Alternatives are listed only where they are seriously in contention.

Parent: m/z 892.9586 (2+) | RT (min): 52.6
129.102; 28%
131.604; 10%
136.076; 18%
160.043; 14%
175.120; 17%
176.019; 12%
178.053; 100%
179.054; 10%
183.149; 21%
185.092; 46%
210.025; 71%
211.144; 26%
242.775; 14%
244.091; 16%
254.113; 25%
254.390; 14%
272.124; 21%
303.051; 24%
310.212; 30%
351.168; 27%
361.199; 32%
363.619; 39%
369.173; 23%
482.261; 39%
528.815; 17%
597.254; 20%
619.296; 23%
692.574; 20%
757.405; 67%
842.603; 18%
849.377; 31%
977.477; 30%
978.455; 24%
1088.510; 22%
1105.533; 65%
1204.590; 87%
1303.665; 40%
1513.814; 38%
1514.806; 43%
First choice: [+42.0106]-AASPLVVQKTEEEWR
Confidence: 99%
Not ruled out: n/a
Mods: acetylation on the N-terminus
Error: -4.4 ppm
Share of listed intensity explained: 62%
Cleavages seen: 11 of 14
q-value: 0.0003
Fragment assignments: y9 (1204.59), y12^2 (757.41), y8 (1105.53), b2 (185.09), y12 13C (1514.81), y10 (1303.67), b5 (482.26), y12 (1513.81), y2 (361.20), y6 (849.38), PLV internal (310.21), y7 (977.48), b4-18 (351.17), PL internal (211.14), b3-18 (254.11), y4 (619.30), b4 (369.17), y8-17 (1088.51), PL-28 internal (183.15), b3 (272.12), y1 (175.12)

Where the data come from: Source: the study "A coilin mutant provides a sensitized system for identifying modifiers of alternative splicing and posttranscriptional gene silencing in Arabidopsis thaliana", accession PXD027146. The sample comes from Arabidopsis thaliana. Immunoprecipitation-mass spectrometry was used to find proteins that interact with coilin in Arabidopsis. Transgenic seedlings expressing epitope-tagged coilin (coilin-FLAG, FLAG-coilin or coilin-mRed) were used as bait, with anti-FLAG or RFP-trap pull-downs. Peptides were produced with trypsin as the protease. Precursors were fragmented using HCD; instrument: Q Exactive.